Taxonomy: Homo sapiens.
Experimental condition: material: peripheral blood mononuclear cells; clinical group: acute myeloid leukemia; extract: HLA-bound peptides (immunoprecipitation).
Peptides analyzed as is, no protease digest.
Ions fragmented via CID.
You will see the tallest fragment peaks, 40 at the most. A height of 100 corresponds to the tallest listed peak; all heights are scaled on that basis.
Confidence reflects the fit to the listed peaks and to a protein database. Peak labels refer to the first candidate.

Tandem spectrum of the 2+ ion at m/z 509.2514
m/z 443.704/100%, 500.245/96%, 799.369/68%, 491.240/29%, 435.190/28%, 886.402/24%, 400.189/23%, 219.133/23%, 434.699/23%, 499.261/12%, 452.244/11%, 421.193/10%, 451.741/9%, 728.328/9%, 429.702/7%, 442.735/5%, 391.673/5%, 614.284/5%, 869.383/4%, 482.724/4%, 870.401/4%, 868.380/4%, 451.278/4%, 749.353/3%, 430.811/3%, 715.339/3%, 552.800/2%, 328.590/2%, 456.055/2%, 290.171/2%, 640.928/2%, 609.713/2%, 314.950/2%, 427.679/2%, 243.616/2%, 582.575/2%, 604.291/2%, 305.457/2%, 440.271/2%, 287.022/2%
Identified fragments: 219.133 y2; 290.171 y3; 400.189 b3; 499.261 b4; 614.284 b5; 728.328 b6; 799.369 b7; 886.402 b8; 443.704 b8++; 391.673 b7-NH3++; 868.380 b8-H2O; 869.383 b8-NH3; 434.699 b8-H2O++; 435.190 b8-NH3++; 500.245 p-H2O++
Leading candidate: RQDVDNASL (99%)
Modifications: none
Calculated mass: 1016.4887 Da
Species: Homo sapiens
Precursor neutral mass: 1016.488 Da
Stretches of unproven order: R1-D3